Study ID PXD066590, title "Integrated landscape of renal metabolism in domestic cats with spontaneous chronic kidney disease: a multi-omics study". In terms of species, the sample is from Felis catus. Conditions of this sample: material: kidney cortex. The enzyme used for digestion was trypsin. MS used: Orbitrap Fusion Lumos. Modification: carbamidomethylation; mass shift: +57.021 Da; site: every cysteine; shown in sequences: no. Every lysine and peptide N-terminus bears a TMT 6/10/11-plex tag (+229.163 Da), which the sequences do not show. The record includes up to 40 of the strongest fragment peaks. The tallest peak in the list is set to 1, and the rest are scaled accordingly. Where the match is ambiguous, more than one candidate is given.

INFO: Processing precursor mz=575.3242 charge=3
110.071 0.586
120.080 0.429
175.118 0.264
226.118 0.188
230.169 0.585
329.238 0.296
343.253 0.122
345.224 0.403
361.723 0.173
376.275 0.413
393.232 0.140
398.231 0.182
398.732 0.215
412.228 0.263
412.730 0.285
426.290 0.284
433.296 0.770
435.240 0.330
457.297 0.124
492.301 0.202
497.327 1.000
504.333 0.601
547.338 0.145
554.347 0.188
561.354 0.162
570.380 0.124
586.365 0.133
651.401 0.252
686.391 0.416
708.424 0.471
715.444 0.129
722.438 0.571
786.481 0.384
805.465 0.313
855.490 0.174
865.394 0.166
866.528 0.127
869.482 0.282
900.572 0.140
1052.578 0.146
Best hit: PVAPQM[Oxidation]FGFAGK
Certainty: firm
Calculated monoisotopic mass: 1722.9533 Da
Backbone bonds with an ion: 9 of 11
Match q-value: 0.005
Species: Felis catus
Measured neutral mass: 1722.951 Da
Order not fixed by the main ion series: P1-V2, P4-Q5
Peak identities: [(120.08, "immonium F"), (226.12, "int(PQ)"), (230.17, "tag ion"), (376.28, "y1"), (426.29, "b2"), (433.30, "y2"), (497.33, "b3"), (504.33, "y3"), (651.40, "y4"), (708.42, "y5"), (722.44, "b5"), (855.49, "y6")]